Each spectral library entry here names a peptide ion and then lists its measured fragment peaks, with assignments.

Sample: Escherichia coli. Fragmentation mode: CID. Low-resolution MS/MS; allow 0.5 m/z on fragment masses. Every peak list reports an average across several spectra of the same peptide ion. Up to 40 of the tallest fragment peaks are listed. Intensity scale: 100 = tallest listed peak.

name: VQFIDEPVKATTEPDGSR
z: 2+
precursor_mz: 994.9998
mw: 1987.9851
moz: [319.2,531.3,532.3,629.2,684.8,685.4,693.8,727.3,761.4,808.4,862.4,863.3,881.6,882.6,931.7,933.3,934.5,973.4,977.2,978.2,1061.4,1062.4,1127.6,1257.6,1258.7,1259.7,1368.7,1369.6,1386.7,1387.7,1388.7,1458.7,1459.6,1501.7,1502.7,1503.7,1511.7,1670.8,1671.8,1672.8]
height: [36,59,13,14,29,14,13,10,14,15,38,18,52,15,11,57,19,29,58,65,23,14,10,100,60,15,16,11,45,25,10,21,17,24,14,9,9,39,33,17]
ann: ["y3","y5","y5 iso1","y12++","y13-H2O++",null,"y13++",null,"y7","y15++","y8","y8 iso1","y16++",null,null,"y9",null,null,null,null,"y10","y10 iso1","b10","y12","y12 iso1",null,"y13-H2O",null,"y13","y13 iso1",null,"b13","b13 iso1","y14","y14 iso1",null,null,"b15","b15 iso1",null]
Estimated confidence: very strong, 99%

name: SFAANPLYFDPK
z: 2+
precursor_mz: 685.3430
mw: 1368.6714
moz: [207.2,235.1,244.2,306.1,359.1,377.2,402.9,473.1,474.2,475.3,491.0,506.3,568.2,658.9,664.4,667.3,669.2,670.2,673.2,782.3,802.8,806.4,847.2,864.3,865.3,879.3,880.3,881.4,993.3,994.4,995.4,1011.1,1012.4,1064.4,1065.4,1126.3,1127.2,1128.3,1135.4,1136.4]
height: [9,8,22,14,14,10,5,16,23,6,15,16,18,7,6,10,19,10,5,5,14,6,9,9,5,100,46,8,55,32,9,17,5,18,9,35,20,5,33,11]
ann: [null,"b2","y2","b3","y3","b4",null,"b5-H2O","b5-NH3","b5-NH3 iso1","b5","y4","y10++",null,null,null,"y5","y5 iso1","a7","y6",null,null,"b8-NH3","b8","b8 iso1","y7","y7 iso1",null,"y8","y8 iso1",null,null,null,"y9","y9 iso1","b10","b10 iso1",null,"y10","y10 iso1"]
Estimated confidence: very strong, 99%

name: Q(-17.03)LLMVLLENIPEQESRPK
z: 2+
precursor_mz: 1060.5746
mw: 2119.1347
moz: [392.9,469.0,487.2,568.1,569.1,681.1,682.1,727.3,744.2,745.2,745.5,777.2,794.1,795.2,842.2,952.3,953.4,970.3,971.3,972.3,1043.0,1043.5,1083.4,1149.9,1150.4,1150.7,1151.4,1152.3,1197.4,1197.7,1198.4,1199.4,1309.3,1326.4,1327.4,1439.5,1440.0,1440.5,1552.6,1553.7]
height: [6,14,6,31,9,29,10,7,8,7,5,5,14,5,6,5,6,100,42,11,6,5,9,7,25,17,14,6,20,14,13,5,5,21,12,15,6,10,10,8]
ann: [null,"b4","y4","b5","b5 iso1","b6","b6 iso1","y6-NH3","y6",null,null,"b7-NH3","b7","b7 iso1",null,"y8-H2O","y8-NH3","y8","y8 iso1",null,null,null,"y9",null,"b10",null,null,null,"y10",null,null,null,"y11-NH3","y11","y11 iso1","y12",null,null,"y13","y13 iso1"]
Estimated confidence: very strong, 99%

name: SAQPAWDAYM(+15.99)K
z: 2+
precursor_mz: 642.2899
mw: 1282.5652
moz: [249.2,277.2,287.3,438.3,457.2,494.2,499.4,528.2,554.4,555.2,557.5,563.4,573.8,574.9,579.2,587.7,593.4,601.6,606.3,608.9,610.0,664.4,665.4,690.4,783.1,789.5,792.5,793.5,827.5,829.4,830.4,884.4,885.4,900.5,907.5,908.4,997.5,998.5,1006.5,1007.5]
height: [4,3,4,3,4,8,10,8,28,3,6,14,4,2,7,2,4,3,3,3,4,4,2,2,3,4,5,3,2,8,6,4,3,3,6,2,100,39,12,4]
ann: [null,"y2-NH3","b3","b5-NH3","y3",null,"y8++","y4","y9-H2O++",null,null,"y9++",null,null,null,null,null,null,null,null,null,null,null,null,null,null,null,null,"b8","y6",null,null,null,"y7",null,null,"y8","y8 iso1",null,null]
Estimated confidence: very strong, 99%